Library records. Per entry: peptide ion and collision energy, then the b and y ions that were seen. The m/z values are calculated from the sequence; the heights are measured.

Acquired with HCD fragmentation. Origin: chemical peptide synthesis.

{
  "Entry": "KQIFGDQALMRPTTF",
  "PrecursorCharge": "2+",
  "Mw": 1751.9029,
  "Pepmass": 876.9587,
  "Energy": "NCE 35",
  "peaks": [[166.086,128,"y1"],[257.161,590,"b2"],[267.134,156,"y2"],[368.182,31,"y3"],[370.245,812,"b3"],[409.214,34,"b7++"],[465.234,324,"y4"],[517.313,198,"b4"],[574.335,76,"b5"],[621.336,395,"y5"],[644.845,54,"b11++"],[689.362,193,"b6"],[752.376,449,"y6"],[794.419,55,"b14++"],[817.420,51,"b7"],[865.460,408,"y7"],[888.457,84,"b8"],[936.497,505,"y8"],[1001.541,73,"b9"],[1064.556,930,"y9"],[1179.583,216,"y10"],[1236.604,999,"y11"],[1288.683,68,"b11"],[1383.673,939,"y12"],[1496.757,466,"y13"],[1624.815,55,"y14"]]
}

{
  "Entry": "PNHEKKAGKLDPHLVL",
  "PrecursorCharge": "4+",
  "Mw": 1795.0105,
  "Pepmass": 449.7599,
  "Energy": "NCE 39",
  "peaks": [[132.102,999,"y1"],[212.103,564,"b2"],[231.170,401,"y2"],[303.653,52,"b5++"],[349.162,365,"b3"],[367.701,192,"b6++"],[403.219,119,"b7++"],[406.891,77,"b11+++"],[431.730,23,"b8++"],[439.242,59,"b12+++"],[478.204,370,"b4"],[484.928,566,"b13+++"],[495.778,185,"b9++"],[552.320,115,"b10++"],[578.366,32,"y5"],[606.299,133,"b5"],[609.833,371,"b11++"],[658.359,56,"b12++"],[726.889,166,"b13++"],[734.394,39,"b6"],[805.432,33,"b7"],[1218.659,25,"b11"]]
}

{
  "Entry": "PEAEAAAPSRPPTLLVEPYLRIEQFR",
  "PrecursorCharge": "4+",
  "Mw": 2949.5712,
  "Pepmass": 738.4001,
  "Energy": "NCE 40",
  "peaks": [[175.119,358,"y1"],[227.103,948,"b2"],[298.140,506,"b3"],[322.187,42,"y2"],[424.741,19,"y6++"],[427.182,178,"b4"],[450.246,150,"y3"],[481.283,33,"y7++"],[498.219,69,"b5"],[569.257,43,"b6"],[579.289,47,"y4"],[611.341,999,"y9++"],[625.356,25,"y15+++"],[657.707,72,"y16+++"],[675.862,19,"y10++"],[692.373,117,"y5"],[725.396,27,"y11++"],[771.102,165,"y19+++"],[781.938,24,"y12++"],[794.781,155,"y20+++"],[818.460,242,"y21+++"],[838.480,32,"y13++"],[842.139,264,"y22+++"],[885.154,137,"y23+++"],[889.004,28,"y14++"],[908.833,349,"y24+++"],[937.530,73,"y15++"],[951.847,168,"y25+++"],[961.558,22,"y7"],[986.057,284,"y16++"],[1221.674,52,"y9"],[1350.716,27,"y10"]]
}

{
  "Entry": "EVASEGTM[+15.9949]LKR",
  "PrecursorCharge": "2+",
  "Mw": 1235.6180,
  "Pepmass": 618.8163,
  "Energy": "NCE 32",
  "peaks": [[175.119,367,"y1"],[229.118,853,"b2"],[300.155,212,"b3"],[303.214,141,"y2"],[332.694,14,"y5++"],[361.205,122,"y6++"],[387.187,64,"b4"],[416.298,117,"y3"],[425.726,140,"y7++"],[469.242,592,"y8++"],[504.761,999,"y9++"],[516.230,19,"b5"],[554.295,188,"y10++"],[563.333,112,"y4"],[664.381,124,"y5"],[674.299,10,"b7"],[721.403,871,"y6"],[821.335,7,"b8"],[850.445,395,"y7"],[934.419,7,"b9"],[937.477,728,"y8"],[1008.514,945,"y9"],[1062.514,6,"b10"],[1107.583,11,"y10"]]
}

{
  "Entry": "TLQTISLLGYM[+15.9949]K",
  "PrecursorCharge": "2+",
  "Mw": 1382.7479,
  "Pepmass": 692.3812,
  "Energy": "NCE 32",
  "peaks": [[147.113,103,"y1"],[215.139,675,"b2"],[294.148,402,"y2"],[343.198,354,"b3"],[414.220,13,"y7++"],[444.245,240,"b4"],[457.212,203,"y3"],[470.762,7,"y8++"],[514.233,989,"y4"],[557.329,24,"b5"],[585.315,14,"y10++"],[627.317,623,"y5"],[644.361,19,"b6"],[740.401,278,"y6"],[757.445,7,"b7"],[827.433,999,"y7"],[940.517,385,"y8"],[1041.565,522,"y9"],[1169.623,228,"y10"]]
}

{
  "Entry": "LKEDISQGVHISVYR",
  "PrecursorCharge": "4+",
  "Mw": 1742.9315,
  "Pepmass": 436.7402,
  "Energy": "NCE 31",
  "peaks": [[175.119,244,"y1"],[242.186,131,"b2"],[243.632,128,"b4++"],[338.182,137,"y2"],[343.690,46,"b6++"],[371.229,57,"b3"],[387.716,671,"y6++"],[436.230,46,"b8++"],[437.251,490,"y3"],[465.761,468,"y8++"],[486.256,565,"b4"],[524.283,999,"y4"],[529.791,77,"y9++"],[544.290,22,"y14+++"],[573.307,486,"y10++"],[599.340,147,"b5"],[637.367,721,"y5"],[686.372,43,"b6"],[687.362,39,"y12++"],[774.426,387,"y6"],[873.494,47,"y7"],[930.516,131,"y8"]]
}

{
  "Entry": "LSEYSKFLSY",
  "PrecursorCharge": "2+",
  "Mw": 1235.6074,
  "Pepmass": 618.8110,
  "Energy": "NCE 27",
  "peaks": [[182.081,759,"y1"],[201.123,643,"b2"],[269.113,999,"y2"],[330.166,214,"b3"],[382.197,45,"y3"],[428.216,13,"b7++"],[454.232,22,"y7++"],[484.758,13,"b8++"],[493.229,82,"b4"],[518.753,27,"y8++"],[528.274,45,"b9++"],[529.266,57,"y4"],[562.269,79,"y9++"],[580.261,41,"b5"],[657.361,223,"y5"],[708.356,101,"b6"],[744.393,689,"y6"],[855.425,490,"b7"],[907.456,829,"y7"],[968.509,564,"b8"],[1036.499,730,"y8"],[1055.541,288,"b9"],[1123.531,688,"y9"]]
}

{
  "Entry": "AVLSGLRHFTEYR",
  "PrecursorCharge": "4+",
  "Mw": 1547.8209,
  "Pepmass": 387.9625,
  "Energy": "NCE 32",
  "peaks": [[171.113,109,"b2"],[175.119,290,"y1"],[338.182,334,"y2"],[371.229,45,"b4"],[422.551,36,"y10+++"],[467.225,39,"y3"],[568.273,58,"y4"],[589.807,271,"y9++"],[633.323,999,"y10++"],[689.865,66,"y11++"],[715.341,59,"y5"],[852.400,71,"y6"]]
}

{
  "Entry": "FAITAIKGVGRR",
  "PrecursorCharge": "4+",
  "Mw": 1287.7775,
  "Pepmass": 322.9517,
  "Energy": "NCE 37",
  "peaks": [[175.119,999,"y1"],[194.624,16,"y3++"],[219.113,119,"b2"],[244.159,25,"y4++"],[262.508,7,"y7+++"],[272.669,334,"y5++"],[319.870,15,"y9+++"],[331.220,62,"y2"],[332.197,9,"b3"],[336.717,916,"y6++"],[393.259,560,"y7++"],[401.745,8,"b8++"],[428.777,510,"y8++"],[479.301,709,"y9++"],[487.310,70,"y4"],[535.843,26,"y10++"],[544.331,481,"y5"],[672.426,244,"y6"],[785.510,40,"y7"]]
}

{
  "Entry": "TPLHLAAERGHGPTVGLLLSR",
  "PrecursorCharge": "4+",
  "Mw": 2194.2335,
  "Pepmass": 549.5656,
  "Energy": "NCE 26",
  "peaks": [[175.119,106,"y1"],[199.108,107,"b2"],[244.663,169,"y4++"],[262.151,241,"y2"],[301.205,42,"y5++"],[312.192,40,"b3"],[329.716,61,"y6++"],[375.235,899,"y3"],[379.250,44,"y7++"],[414.223,99,"b12+++"],[446.574,57,"b13+++"],[449.251,35,"b4"],[478.300,57,"y9++"],[480.257,428,"b14+++"],[488.319,859,"y4"],[497.951,179,"y14+++"],[513.279,147,"b15+++"],[532.286,556,"b16+++"],[545.309,571,"y16+++"],[562.335,33,"b5"],[569.981,246,"b17+++"],[592.320,104,"b11++"],[601.403,240,"y5"],[620.831,273,"b12++"],[628.690,119,"y18+++"],[658.425,999,"y6"],[666.385,205,"y19+++"],[674.381,32,"b20+++"],[698.736,81,"y20+++"],[704.409,94,"b7"],[719.881,335,"b14++"],[757.493,142,"y7"],[769.415,127,"b15++"],[781.942,31,"y15++"],[797.926,532,"b16++"],[817.460,27,"y16++"],[854.468,327,"b17++"],[858.541,66,"y8"],[874.002,53,"y17++"],[911.010,57,"b18++"]]
}

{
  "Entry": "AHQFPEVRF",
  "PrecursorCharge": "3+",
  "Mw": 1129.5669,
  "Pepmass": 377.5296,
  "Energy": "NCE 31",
  "peaks": [[166.086,59,"y1"],[209.103,839,"b2"],[322.187,96,"y2"],[324.179,77,"y5++"],[337.162,999,"b3"],[421.256,619,"y3"],[484.230,303,"b4"],[550.298,510,"y4"],[647.351,217,"y5"]]
}

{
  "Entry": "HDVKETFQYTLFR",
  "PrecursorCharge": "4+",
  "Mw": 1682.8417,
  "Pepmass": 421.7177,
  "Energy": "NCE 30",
  "peaks": [[175.119,454,"y1"],[218.139,22,"y3++"],[253.093,340,"b2"],[305.153,220,"b5++"],[322.187,733,"y2"],[352.162,163,"b3"],[355.677,108,"b6++"],[429.211,154,"b7++"],[435.271,999,"y3"],[480.257,31,"b4"],[493.241,148,"b8++"],[536.319,641,"y4"],[699.382,192,"y5"],[716.385,26,"y11++"]]
}